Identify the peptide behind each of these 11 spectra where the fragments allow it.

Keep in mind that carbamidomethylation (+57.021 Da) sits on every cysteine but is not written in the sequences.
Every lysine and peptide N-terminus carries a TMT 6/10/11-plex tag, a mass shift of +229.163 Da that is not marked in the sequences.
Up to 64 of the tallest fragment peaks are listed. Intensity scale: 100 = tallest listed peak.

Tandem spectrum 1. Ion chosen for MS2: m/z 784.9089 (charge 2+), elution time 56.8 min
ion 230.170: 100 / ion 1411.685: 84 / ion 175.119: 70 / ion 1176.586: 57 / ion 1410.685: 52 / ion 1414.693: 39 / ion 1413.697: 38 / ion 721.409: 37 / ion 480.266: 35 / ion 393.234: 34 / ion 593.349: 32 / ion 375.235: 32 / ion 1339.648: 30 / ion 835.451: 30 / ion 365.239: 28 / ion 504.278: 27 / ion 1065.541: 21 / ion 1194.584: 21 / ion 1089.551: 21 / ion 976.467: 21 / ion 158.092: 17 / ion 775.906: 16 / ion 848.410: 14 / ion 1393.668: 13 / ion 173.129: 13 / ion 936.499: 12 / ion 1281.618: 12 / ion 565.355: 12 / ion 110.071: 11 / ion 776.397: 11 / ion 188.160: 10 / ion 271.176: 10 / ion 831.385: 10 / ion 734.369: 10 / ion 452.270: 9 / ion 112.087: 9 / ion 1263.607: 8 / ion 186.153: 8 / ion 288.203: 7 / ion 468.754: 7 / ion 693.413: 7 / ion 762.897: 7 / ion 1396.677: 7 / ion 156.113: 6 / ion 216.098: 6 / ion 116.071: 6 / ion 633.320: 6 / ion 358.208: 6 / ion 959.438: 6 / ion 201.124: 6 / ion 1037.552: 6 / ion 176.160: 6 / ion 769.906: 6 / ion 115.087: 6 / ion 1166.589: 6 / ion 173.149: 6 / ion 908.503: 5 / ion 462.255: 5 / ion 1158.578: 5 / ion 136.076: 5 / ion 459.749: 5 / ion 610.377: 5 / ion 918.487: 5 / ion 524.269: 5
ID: YSLQNTEESLR, 0.99
Molecular formula: C64[13C]4H110N17[15N]O24; Monoisotopic mass: 1567.8045 Da; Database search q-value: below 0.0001
Peaks accounted for: 112.087 -> imm R-NH3 | 136.076 -> imm Y | 158.092 -> y1-NH3 | 173.129 -> int SL-CO | 175.119 -> y1 | 201.124 -> int SL | 216.098 -> int NT | 230.170 -> tag ion | 271.176 -> y2-NH3 | 288.203 -> y2 | 358.208 -> y3-NH3 | 365.239 -> a1 | 375.235 -> y3 | 393.234 -> b1 | 452.270 -> a2 | 462.255 -> b2-H2O | 480.266 -> b2 | 504.278 -> y4 | 565.355 -> a3 | 593.349 -> b3 | 633.320 -> y5 | 693.413 -> a4 | 721.409 -> b4 | 734.369 -> y6 | 775.906 -> precursor-H2O(2+) | 776.397 -> precursor-NH3(2+) | 831.385 -> y7-NH3 | 835.451 -> b5 | 848.410 -> y7 | 908.503 -> a6 | 918.487 -> b6-H2O | 936.499 -> b6 | 959.438 -> y8-NH3 | 976.467 -> y8 | 1037.552 -> a7 | 1065.541 -> b7 | 1089.551 -> y9 | 1158.578 -> y10-H2O | 1166.589 -> a8 | 1176.586 -> y10 | 1194.584 -> b8 | 1263.607 -> b9-H2O | 1281.618 -> b9

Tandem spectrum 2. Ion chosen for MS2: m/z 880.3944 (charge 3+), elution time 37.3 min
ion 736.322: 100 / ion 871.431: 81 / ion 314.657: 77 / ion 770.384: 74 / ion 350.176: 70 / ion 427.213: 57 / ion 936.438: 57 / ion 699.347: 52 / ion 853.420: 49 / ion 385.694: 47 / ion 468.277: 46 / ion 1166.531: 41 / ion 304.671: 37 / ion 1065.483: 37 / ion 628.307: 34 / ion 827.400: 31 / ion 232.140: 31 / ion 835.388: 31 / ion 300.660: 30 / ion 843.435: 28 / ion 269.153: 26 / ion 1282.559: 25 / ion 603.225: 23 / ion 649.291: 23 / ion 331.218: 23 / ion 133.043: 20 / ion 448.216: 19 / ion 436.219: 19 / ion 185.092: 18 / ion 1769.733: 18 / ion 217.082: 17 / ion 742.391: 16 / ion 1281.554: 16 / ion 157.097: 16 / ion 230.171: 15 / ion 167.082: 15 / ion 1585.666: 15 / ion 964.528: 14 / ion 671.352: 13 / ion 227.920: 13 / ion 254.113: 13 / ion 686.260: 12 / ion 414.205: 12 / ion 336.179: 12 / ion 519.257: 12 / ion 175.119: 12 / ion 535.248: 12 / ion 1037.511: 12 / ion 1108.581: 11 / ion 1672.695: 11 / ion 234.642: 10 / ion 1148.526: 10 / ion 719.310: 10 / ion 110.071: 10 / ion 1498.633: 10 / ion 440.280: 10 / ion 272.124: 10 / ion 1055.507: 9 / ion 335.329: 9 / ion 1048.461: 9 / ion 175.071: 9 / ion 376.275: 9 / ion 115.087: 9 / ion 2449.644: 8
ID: THCAATPSSSEDTETVSNSSEGR, 0.99
Molecular formula: C100[13C]4H168N31[15N]O46S; Monoisotopic mass: 2638.1616 Da; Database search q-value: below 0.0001
Peaks accounted for: 110.071 -> imm H | 133.043 -> imm C(cam) | 157.097 -> int PS-CO | 167.082 -> int PS-H2O | 175.071 -> int SS | 175.119 -> y1 | 185.092 -> int PS | 217.082 -> int SE | 230.171 -> tag ion | 232.140 -> y2 | 234.642 -> b2(2+) | 254.113 -> int PSS-H2O | 272.124 -> int PSS | 314.657 -> b3(2+) | 331.218 -> b1 | 350.176 -> b4(2+) | 385.694 -> b5(2+) | 427.213 -> b6-H2O(2+) | 436.219 -> b6(2+) | 440.280 -> a2 | 448.216 -> y4 | 468.277 -> b2 | 519.257 -> b8-H2O(2+) | 535.248 -> y5 | 603.225 -> int PSSSED | 628.307 -> b3 | 649.291 -> y6 | 671.352 -> a4 | 699.347 -> b4 | 736.322 -> y7 | 742.391 -> a5 | 770.384 -> b5 | 835.388 -> y8 | 843.435 -> a6 | 853.420 -> b6-H2O | 871.431 -> b6 | 936.438 -> y9 | 1037.511 -> b8-H2O | 1048.461 -> y10-NH3 | 1055.507 -> b8 | 1065.483 -> y10 | 1148.526 -> y11-H2O | 1166.531 -> y11 | 1281.554 -> y12 | 1282.559 -> y12 iso1

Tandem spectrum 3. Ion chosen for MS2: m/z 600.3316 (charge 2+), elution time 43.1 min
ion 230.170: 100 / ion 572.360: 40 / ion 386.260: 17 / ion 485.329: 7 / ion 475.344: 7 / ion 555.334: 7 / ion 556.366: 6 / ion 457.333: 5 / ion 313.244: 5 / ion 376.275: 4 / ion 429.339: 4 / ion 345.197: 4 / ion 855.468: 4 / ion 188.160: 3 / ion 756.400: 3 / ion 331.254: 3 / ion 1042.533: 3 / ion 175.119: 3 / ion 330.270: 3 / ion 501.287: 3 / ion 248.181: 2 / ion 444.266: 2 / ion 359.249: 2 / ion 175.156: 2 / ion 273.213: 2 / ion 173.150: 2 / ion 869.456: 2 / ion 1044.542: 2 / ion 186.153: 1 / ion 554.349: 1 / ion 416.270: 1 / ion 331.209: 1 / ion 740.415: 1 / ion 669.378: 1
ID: DVPQAEVGR, 0.90
Molecular formula: C48[13C]4H87N14[15N]O17; Monoisotopic mass: 1198.6509 Da; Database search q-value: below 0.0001
Peaks accounted for: 175.119 -> y1 | 230.170 -> tag ion | 331.209 -> y3 | 345.197 -> b1 | 416.270 -> a2 | 444.266 -> b2 | 669.378 -> b4 | 740.415 -> b5 | 756.400 -> y7 | 855.468 -> y8 | 869.456 -> b6

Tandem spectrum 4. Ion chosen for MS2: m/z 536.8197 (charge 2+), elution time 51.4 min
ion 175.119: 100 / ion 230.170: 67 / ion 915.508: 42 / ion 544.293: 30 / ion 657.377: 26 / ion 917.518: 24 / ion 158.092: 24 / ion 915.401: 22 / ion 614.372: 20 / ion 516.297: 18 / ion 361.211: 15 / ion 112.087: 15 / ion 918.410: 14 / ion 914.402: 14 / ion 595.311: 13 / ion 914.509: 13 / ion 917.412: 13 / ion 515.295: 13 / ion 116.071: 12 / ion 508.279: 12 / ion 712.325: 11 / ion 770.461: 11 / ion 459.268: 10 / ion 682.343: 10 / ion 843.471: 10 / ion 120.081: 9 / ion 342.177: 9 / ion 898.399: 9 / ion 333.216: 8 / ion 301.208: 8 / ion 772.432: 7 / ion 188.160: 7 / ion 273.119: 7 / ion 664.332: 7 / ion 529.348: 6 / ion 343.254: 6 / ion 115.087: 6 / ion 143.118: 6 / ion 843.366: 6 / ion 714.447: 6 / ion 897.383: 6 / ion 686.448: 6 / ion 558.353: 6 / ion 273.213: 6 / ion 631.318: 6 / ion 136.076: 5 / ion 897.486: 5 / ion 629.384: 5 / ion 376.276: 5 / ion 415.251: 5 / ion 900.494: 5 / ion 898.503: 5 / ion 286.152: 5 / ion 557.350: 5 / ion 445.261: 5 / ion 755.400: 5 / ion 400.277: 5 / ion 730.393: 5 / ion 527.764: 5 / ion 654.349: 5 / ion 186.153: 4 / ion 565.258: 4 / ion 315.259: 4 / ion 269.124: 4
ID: ANELLQR, 0.65 / ANEILQR, 0.30
These differ only by I and L, which have the same mass.
Peaks accounted for, taking the likeliest candidate: 112.087 -> imm R-NH3 | 158.092 -> y1-NH3 | 175.119 -> y1 | 230.170 -> tag ion | 273.213 -> a1 | 286.152 -> y2-NH3 | 301.208 -> b1 | 415.251 -> b2 | 516.297 -> a3 | 529.348 -> y4 | 544.293 -> b3 | 629.384 -> a4 | 657.377 -> b4 | 755.400 -> y6-NH3 | 770.461 -> b5 | 772.432 -> y6

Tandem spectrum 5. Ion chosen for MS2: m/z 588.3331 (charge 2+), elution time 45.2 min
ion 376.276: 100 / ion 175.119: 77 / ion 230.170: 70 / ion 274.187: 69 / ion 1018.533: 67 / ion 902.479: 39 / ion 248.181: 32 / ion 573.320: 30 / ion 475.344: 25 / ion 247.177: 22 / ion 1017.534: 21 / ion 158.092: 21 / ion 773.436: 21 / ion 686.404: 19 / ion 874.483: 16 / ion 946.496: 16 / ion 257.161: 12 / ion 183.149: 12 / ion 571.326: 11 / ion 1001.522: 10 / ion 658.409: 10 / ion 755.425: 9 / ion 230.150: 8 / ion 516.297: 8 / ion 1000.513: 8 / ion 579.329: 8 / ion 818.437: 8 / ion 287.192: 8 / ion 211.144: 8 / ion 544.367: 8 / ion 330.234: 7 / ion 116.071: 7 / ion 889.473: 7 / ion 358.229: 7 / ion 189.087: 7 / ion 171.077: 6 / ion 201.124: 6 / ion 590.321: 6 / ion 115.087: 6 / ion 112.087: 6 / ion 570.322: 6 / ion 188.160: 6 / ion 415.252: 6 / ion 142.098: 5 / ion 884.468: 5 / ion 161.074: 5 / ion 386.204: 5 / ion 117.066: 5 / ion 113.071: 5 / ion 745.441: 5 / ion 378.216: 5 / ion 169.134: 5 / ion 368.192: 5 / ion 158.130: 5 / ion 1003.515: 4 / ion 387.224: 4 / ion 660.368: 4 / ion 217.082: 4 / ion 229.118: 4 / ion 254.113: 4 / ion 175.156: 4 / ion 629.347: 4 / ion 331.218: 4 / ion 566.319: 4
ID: GAGTGLSEVR, 0.99
Molecular formula: C46[13C]4H87N14[15N]O17; Monoisotopic mass: 1174.6509 Da; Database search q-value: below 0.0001
Peaks accounted for: 112.087 -> imm R-NH3 | 158.092 -> y1-NH3 | 175.119 -> y1 | 230.170 -> tag ion | 257.161 -> y2-NH3 | 274.187 -> y2 | 287.192 -> b1 | 330.234 -> a2 | 358.229 -> b2 | 386.204 -> y3-NH3 | 415.252 -> b3 | 516.297 -> b4 | 573.320 -> b5 | 579.329 -> precursor-H2O(2+) | 658.409 -> a6 | 660.368 -> y6 | 686.404 -> b6 | 745.441 -> a7 | 755.425 -> b7-H2O | 773.436 -> b7 | 818.437 -> y8 | 874.483 -> a8 | 884.468 -> b8-H2O | 889.473 -> y9 | 902.479 -> b8

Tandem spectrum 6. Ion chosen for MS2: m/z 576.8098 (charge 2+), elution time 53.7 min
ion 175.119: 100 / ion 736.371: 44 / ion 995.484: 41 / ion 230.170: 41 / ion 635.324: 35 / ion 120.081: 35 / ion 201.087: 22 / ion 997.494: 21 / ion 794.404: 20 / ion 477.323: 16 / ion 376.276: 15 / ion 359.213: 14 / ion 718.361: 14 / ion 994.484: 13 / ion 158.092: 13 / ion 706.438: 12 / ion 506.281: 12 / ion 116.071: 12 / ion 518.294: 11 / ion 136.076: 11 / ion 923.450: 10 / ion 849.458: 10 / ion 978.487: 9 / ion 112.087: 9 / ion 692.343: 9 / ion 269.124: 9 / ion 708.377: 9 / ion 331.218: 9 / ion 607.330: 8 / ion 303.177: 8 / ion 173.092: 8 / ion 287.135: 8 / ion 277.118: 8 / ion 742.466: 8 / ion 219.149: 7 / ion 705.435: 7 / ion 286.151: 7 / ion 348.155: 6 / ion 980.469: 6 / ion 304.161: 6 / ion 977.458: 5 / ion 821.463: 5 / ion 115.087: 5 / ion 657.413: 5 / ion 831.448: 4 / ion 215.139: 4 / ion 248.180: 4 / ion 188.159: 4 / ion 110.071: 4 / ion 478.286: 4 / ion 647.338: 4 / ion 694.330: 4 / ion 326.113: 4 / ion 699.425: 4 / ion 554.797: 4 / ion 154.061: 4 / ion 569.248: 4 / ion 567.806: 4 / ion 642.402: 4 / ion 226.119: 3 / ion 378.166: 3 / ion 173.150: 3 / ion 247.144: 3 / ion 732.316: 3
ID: EFETIER, 0.99
Molecular formula: C48[13C]4H82N11[15N]O17; Monoisotopic mass: 1151.6025 Da; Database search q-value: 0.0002
Peaks accounted for: 112.087 -> imm R-NH3 | 120.081 -> imm F | 158.092 -> y1-NH3 | 175.119 -> y1 | 215.139 -> int TI | 230.170 -> tag ion | 277.118 -> int FE | 286.151 -> y2-H2O | 287.135 -> y2-NH3 | 304.161 -> y2 | 331.218 -> a1 | 359.213 -> b1 | 378.166 -> int FET | 478.286 -> a2 | 506.281 -> b2 | 518.294 -> y4 | 567.806 -> precursor-H2O(2+) | 607.330 -> a3 | 635.324 -> b3 | 647.338 -> y5 | 708.377 -> a4 | 718.361 -> b4-H2O | 736.371 -> b4 | 794.404 -> y6 | 821.463 -> a5 | 831.448 -> b5-H2O | 849.458 -> b5

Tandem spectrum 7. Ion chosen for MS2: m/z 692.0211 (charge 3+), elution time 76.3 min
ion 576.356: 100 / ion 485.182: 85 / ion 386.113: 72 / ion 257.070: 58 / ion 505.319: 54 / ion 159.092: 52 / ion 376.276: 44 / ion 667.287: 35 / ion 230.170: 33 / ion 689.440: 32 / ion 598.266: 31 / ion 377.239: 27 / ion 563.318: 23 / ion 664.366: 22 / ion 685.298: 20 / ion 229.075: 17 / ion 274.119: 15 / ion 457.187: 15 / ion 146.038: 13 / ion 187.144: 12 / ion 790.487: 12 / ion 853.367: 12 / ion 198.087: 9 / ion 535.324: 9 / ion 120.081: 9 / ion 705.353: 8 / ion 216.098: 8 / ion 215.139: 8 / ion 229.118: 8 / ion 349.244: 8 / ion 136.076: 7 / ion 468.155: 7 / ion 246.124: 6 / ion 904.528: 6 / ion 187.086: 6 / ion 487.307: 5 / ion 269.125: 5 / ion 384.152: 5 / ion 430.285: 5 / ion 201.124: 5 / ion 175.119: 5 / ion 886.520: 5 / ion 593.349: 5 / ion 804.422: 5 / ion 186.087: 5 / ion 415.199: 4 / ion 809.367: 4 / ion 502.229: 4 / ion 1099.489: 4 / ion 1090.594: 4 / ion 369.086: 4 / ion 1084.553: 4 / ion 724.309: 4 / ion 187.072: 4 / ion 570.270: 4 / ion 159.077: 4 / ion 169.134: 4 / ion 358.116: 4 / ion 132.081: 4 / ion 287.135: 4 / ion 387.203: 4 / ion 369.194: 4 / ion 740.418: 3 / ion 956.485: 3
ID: TVYFSEQWVSSLNER, 0.90
Molecular formula: C91[13C]4H141N22[15N]O29; Monoisotopic mass: 2073.0370 Da; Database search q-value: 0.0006
Peaks accounted for: 120.081 -> imm F | 136.076 -> imm Y | 159.092 -> imm W | 175.119 -> y1 | 230.170 -> tag ion | 287.135 -> y2-NH3 | 430.285 -> b2 | 593.349 -> b3 | 705.353 -> y6 | 740.418 -> b4 | 804.422 -> y7 | 956.485 -> b6 | 1084.553 -> b7

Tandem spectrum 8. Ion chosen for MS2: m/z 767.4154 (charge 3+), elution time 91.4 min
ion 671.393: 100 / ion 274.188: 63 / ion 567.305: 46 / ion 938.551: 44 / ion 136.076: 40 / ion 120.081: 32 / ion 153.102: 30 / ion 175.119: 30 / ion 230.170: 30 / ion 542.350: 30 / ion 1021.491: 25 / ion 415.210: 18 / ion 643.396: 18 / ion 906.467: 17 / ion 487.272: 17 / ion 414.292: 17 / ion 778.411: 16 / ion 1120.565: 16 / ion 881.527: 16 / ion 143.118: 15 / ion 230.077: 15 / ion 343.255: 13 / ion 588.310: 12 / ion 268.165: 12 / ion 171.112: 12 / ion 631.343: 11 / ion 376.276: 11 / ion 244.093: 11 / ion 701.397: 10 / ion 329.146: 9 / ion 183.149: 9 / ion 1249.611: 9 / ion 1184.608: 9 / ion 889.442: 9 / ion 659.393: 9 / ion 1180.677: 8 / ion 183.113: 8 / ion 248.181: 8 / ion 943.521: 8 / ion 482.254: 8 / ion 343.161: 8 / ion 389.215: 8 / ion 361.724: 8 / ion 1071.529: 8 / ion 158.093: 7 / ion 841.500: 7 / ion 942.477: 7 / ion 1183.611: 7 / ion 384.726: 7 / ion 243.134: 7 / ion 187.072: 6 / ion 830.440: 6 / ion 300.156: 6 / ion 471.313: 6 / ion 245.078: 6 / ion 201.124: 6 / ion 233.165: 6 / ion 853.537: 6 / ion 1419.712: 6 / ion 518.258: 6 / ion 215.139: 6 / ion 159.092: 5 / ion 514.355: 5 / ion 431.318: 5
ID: LAQEPLGLEVDQFLEDVR, 0.99
Molecular formula: C100[13C]4H167N24[15N]O33; Monoisotopic mass: 2299.2263 Da; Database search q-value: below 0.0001
Peaks accounted for: 120.081 -> imm F | 143.118 -> int LG-CO | 158.093 -> y1-NH3 | 171.112 -> int LG | 175.119 -> y1 | 215.139 -> int LE-CO | 230.170 -> tag ion | 243.134 -> int LE | 244.093 -> int DQ | 245.078 -> int ED | 268.165 -> int PLG | 274.188 -> y2 | 300.156 -> int GLE | 329.146 -> int AQE | 343.161 -> int VDQ | 343.255 -> b1 | 389.215 -> y3 | 414.292 -> b2 | 514.355 -> a3 | 518.258 -> y4 | 542.350 -> b3 | 631.343 -> y5 | 643.396 -> a4 | 671.393 -> b4 | 778.411 -> y6 | 853.537 -> a6 | 881.527 -> b6 | 889.442 -> y7-NH3 | 906.467 -> y7 | 938.551 -> b7 | 1021.491 -> y8 | 1120.565 -> y9 | 1180.677 -> b9 | 1249.611 -> y10 | 1419.712 -> y12

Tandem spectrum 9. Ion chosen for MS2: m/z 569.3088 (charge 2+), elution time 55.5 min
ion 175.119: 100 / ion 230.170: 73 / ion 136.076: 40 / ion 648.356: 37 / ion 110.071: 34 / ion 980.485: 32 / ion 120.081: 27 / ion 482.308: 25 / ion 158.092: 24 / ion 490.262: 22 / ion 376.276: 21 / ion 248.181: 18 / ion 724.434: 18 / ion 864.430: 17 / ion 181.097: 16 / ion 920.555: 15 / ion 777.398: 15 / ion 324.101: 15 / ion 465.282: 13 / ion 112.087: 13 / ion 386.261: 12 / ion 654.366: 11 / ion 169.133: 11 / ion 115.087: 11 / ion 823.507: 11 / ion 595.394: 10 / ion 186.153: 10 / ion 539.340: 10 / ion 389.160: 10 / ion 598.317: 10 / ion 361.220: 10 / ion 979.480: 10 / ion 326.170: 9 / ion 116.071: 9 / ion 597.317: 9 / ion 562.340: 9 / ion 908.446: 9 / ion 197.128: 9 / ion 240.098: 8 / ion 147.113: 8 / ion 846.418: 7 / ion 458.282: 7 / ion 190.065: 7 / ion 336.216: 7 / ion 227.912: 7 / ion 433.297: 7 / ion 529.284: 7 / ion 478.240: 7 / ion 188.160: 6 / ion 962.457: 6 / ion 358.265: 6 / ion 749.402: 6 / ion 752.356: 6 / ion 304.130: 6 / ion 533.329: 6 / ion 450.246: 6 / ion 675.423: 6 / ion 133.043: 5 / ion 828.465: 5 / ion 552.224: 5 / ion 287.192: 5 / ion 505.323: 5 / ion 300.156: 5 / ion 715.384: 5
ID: GVFDESVR, 0.99
Molecular formula: C47[13C]4H81N12[15N]O16; Monoisotopic mass: 1136.6029 Da; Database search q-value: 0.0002
Peaks accounted for: 112.087 -> imm R-NH3 | 120.081 -> imm F | 158.092 -> y1-NH3 | 175.119 -> y1 | 230.170 -> tag ion | 287.192 -> b1 | 358.265 -> a2 | 361.220 -> y3 | 386.261 -> b2 | 490.262 -> y4 | 533.329 -> b3 | 648.356 -> b4 | 749.402 -> a5 | 752.356 -> y6 | 777.398 -> b5 | 846.418 -> b6-H2O | 864.430 -> b6

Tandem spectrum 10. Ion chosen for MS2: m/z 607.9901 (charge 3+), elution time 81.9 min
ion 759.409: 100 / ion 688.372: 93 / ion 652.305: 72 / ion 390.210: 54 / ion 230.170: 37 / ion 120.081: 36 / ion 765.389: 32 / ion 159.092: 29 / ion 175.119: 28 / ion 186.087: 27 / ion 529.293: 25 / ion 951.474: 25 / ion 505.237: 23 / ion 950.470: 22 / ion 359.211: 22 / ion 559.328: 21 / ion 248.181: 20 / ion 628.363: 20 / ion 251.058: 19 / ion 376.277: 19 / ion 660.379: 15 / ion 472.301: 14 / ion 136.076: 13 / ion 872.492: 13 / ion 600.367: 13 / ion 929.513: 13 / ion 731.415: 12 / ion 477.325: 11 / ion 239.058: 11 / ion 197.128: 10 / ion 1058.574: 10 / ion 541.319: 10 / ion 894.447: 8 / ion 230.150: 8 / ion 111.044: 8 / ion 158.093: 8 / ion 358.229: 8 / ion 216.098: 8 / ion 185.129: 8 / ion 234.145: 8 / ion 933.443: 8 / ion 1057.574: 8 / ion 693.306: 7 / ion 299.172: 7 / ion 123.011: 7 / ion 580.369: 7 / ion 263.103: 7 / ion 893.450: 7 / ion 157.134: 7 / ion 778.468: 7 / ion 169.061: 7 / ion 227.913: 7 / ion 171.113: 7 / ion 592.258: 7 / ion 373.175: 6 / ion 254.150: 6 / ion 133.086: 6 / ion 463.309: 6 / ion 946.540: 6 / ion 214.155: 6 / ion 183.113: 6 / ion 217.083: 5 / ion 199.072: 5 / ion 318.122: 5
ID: ELSEALGQIFDSQR, 0.99
Molecular formula: C76[13C]4H129N20[15N]O27; Monoisotopic mass: 1820.9471 Da; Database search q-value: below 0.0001
Peaks accounted for: 120.081 -> imm F | 157.134 -> int AL-CO | 158.093 -> y1-NH3 | 171.113 -> int LG | 175.119 -> y1 | 185.129 -> int AL | 186.087 -> int GQ | 199.072 -> int SE-H2O | 216.098 -> int SQ | 217.083 -> int SE | 230.170 -> tag ion | 263.103 -> int FD | 299.172 -> int LGQ | 359.211 -> b1 | 390.210 -> y3 | 472.301 -> b2 | 505.237 -> y4 | 541.319 -> b3-H2O | 559.328 -> b3 | 652.305 -> y5 | 660.379 -> a4 | 688.372 -> b4 | 731.415 -> a5 | 759.409 -> b5 | 765.389 -> y6 | 872.492 -> b6 | 893.450 -> y7 | 929.513 -> b7 | 933.443 -> y8-NH3 | 950.470 -> y8 | 951.474 -> y8 iso1 | 1057.574 -> b8 | 1058.574 -> b8 iso1

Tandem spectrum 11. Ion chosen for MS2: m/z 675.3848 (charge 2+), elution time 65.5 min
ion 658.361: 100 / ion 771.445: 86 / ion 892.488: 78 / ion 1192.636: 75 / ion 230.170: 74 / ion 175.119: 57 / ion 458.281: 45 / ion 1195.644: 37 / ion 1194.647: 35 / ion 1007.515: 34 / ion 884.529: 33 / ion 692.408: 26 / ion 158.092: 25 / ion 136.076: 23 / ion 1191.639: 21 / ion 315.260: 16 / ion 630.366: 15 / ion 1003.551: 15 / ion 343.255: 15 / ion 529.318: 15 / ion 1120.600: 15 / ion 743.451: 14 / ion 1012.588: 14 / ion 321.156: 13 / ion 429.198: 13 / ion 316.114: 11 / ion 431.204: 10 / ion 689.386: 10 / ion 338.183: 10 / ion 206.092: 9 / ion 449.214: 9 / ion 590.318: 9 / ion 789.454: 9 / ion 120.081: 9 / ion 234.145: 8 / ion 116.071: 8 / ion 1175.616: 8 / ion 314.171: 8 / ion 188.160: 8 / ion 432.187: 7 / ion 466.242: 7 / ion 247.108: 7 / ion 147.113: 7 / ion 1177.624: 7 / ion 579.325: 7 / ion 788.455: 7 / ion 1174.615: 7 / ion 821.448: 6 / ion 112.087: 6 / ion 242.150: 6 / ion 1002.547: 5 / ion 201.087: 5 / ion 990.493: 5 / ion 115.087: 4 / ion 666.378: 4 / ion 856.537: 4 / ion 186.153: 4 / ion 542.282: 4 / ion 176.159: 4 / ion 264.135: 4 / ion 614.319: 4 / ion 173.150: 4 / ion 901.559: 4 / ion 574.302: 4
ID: LDAELIQYR, 0.99
Molecular formula: C58[13C]4H101N14[15N]O18; Monoisotopic mass: 1348.7554 Da; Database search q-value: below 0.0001
Peaks accounted for: 112.087 -> imm R-NH3 | 136.076 -> imm Y | 158.092 -> y1-NH3 | 175.119 -> y1 | 201.087 -> int AE | 230.170 -> tag ion | 242.150 -> int IQ | 314.171 -> int AEL | 315.260 -> a1 | 316.114 -> int DAE | 321.156 -> y2-NH3 | 338.183 -> y2 | 343.255 -> b1 | 429.198 -> int DAEL | 449.214 -> y3-NH3 | 458.281 -> b2 | 466.242 -> y3 | 529.318 -> b3 | 579.325 -> y4 | 630.366 -> a4 | 658.361 -> b4 | 666.378 -> precursor-H2O(2+) | 692.408 -> y5 | 743.451 -> a5 | 771.445 -> b5 | 821.448 -> y6 | 856.537 -> a6 | 884.529 -> b6 | 892.488 -> y7 | 990.493 -> y8-NH3 | 1007.515 -> y8 | 1012.588 -> b7

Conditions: The sample is from Homo sapiens. Sample details: strain: HEK293; material: cell lysate; treatment: anti-myc co-immunoprecipitation (PMP22 bait); extract: anti-myc immunoprecipitate; method: TMT 6-plex, MudPIT LC-MS/MS. The peptides result from digestion with trypsin. How were the ions fragmented? By HCD.